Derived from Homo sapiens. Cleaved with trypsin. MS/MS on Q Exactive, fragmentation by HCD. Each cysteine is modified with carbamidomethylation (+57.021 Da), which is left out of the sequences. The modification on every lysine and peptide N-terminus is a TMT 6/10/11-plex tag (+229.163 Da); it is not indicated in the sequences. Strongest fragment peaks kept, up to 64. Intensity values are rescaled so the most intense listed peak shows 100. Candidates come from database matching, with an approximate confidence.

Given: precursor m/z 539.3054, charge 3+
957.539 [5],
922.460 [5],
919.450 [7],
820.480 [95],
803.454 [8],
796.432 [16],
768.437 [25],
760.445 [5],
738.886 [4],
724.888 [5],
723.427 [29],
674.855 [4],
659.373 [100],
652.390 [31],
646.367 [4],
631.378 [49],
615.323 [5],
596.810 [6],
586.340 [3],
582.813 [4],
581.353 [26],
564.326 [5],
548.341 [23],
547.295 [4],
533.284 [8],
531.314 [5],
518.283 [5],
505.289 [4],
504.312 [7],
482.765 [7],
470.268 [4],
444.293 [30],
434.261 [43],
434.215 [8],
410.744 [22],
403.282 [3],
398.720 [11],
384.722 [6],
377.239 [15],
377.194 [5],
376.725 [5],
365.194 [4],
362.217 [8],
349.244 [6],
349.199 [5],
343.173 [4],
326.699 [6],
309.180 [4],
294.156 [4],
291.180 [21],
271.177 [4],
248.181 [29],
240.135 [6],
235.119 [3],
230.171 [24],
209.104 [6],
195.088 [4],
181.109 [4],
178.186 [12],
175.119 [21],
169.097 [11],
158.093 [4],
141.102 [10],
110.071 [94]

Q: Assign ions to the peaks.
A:
110.071	Imm-H
141.102	internal PA-CO
158.093	y1-NH3
169.097	internal PA
175.119	y1
181.109	internal AH-CO
195.088	internal HG
209.104	internal AH
230.171	intact tag
235.119	internal HP
240.135	internal PAA
271.177	y2-NH3
291.180	y5²⁺
294.156	internal HGV
326.699	y6²⁺
349.244	a1
362.217	y7²⁺
365.194	internal AHGV
377.194	internal HPAA
377.239	b1
398.720	b5²⁺
410.744	y8²⁺
434.215	internal QHPA
434.261	b2
444.293	y4
482.765	b7²⁺
518.283	b8²⁺
531.314	b3
533.284	internal PAAHGV
564.326	y5-NH3
581.353	y5
615.323	b10²⁺
631.378	a4
652.390	y6
659.373	b4
723.427	y7
768.437	a5
796.432	b5
803.454	y8-NH3
820.480	y8
957.539	y9

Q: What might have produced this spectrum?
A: FGPQHPAAHGVLR
Certainty: 99%
Alternative assignments: none